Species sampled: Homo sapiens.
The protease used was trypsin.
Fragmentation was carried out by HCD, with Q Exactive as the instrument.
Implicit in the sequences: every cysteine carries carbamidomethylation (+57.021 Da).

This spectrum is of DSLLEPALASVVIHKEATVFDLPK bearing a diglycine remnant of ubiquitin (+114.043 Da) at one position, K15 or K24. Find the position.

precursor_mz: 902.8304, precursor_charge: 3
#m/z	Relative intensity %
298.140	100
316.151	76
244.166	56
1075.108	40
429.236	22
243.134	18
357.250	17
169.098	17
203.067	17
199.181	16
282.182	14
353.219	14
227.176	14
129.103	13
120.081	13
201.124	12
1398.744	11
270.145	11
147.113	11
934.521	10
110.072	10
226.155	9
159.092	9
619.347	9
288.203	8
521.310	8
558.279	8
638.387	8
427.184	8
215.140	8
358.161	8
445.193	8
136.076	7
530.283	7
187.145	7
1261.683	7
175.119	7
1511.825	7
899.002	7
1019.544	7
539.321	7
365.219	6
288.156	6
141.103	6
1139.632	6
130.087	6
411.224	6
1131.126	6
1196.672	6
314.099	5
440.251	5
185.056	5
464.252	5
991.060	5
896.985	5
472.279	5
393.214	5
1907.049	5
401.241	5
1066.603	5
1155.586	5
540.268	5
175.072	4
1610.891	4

The modified site is K15, giving DSLLEPALASVVIHK[GG]EATVFDLPK. Supporting ion data: y1 at 147.113, y2 at 244.166 and y3 at 357.250. Fit: K15, not K24.

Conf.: 0.99
Ions assigned: H immonium = 110.072, F immonium = 120.081, y1-H2O = 129.103, y1-NH3 = 130.087, int PA-CO = 141.103, y1 = 147.113, int PA = 169.098, a2 = 175.072, b2-H2O = 185.056, int LL-CO = 199.181, int SL = 201.124, b2 = 203.067, int LE-CO = 215.140, y2-H2O = 226.155, int LL = 227.176, int LE = 243.134, y2 = 244.166, int PAL = 282.182, a3 = 288.156, b3-H2O = 298.140, b3 = 316.151, int PALA = 353.219, y3 = 357.250, a4 = 401.241, b4-H2O = 411.224, b4 = 429.236, int PALAS = 440.251, y4 = 472.279, a5 = 530.283, int PALASV = 539.321, b5-H2O = 540.268, b5 = 558.279, y5 = 619.347, y15 2+ = 899.002, y16 2+ = 934.521, y17 2+ = 991.060, y9 = 1019.544, y19-NH3 2+ = 1066.603, y19 2+ = 1075.108, y20-NH3 2+ = 1131.126, y20 2+ = 1139.632, y10 = 1261.683, y11 = 1398.744, y12 = 1511.825, y13 = 1610.891